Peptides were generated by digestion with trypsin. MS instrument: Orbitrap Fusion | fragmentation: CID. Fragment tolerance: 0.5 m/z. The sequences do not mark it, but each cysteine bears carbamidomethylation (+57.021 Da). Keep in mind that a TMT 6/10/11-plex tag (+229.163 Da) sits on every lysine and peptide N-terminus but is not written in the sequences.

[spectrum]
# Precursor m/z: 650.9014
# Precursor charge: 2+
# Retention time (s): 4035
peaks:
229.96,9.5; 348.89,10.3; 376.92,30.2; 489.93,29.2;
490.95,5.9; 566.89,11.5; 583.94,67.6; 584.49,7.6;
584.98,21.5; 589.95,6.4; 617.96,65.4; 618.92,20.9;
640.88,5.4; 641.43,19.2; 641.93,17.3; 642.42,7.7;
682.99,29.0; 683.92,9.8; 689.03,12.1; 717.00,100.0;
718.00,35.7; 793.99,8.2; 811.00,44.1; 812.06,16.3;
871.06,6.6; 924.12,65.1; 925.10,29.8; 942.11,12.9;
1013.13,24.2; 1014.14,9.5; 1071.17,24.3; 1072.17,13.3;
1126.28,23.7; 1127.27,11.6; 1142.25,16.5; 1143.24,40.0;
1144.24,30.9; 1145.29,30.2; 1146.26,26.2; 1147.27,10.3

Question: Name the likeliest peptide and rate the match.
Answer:
1) FLQVPGAALR (very high, 99%)

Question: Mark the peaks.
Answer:
583.94	y6
682.99	y7
811.00	y8
924.12	y9
376.92	b1
489.93	b2
617.96	b3
717.00	b4
871.06	b6
942.11	b7
1013.13	b8
1126.28	b9
566.89	y6-NH3
793.99	y8-NH3
348.89	a1
589.95	a3
689.03	a4
641.43	precursor-H2O++
490.95	b2 M+1
618.92	b3 M+1
683.92	y7 M+1
718.00	b4 M+1
812.06	y8 M+1
1014.14	b8 M+1
1127.27	b9 M+1